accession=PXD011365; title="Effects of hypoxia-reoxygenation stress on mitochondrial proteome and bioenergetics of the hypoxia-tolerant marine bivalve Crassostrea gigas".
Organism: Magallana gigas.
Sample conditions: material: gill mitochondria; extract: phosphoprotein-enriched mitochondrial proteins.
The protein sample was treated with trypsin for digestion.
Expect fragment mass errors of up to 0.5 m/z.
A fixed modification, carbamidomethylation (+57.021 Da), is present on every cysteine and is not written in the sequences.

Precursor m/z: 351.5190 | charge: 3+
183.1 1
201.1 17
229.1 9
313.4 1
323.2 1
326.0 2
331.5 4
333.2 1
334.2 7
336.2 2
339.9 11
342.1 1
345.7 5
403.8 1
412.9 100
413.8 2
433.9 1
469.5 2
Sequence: DLYHLTYK
Assignment confidence: probable, 85%
Theoretical neutral mass: 1051.5338 Da
Precursor error: +1.3 ppm
Intensity explained: 81%
Bonds covered: 3 of 7
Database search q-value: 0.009
Protein match: omega-amidase (A0A8W8MGV4)
Location: 272-279
Taxon: Magallana gigas
Neutral mass: 1051.535 Da
Fragment assignments:
183.1 1 none
201.1 17 a2+
229.1 9 b2+
313.4 1 none
323.2 1 none
326.0 2 none
331.5 4 y5++
333.2 1 none
334.2 7 none
336.2 2 none
339.9 11 none
342.1 1 none
345.7 5 prec-H2O+++
403.8 1 none
412.9 100 y6++
413.8 2 none
433.9 1 none
469.5 2 y7++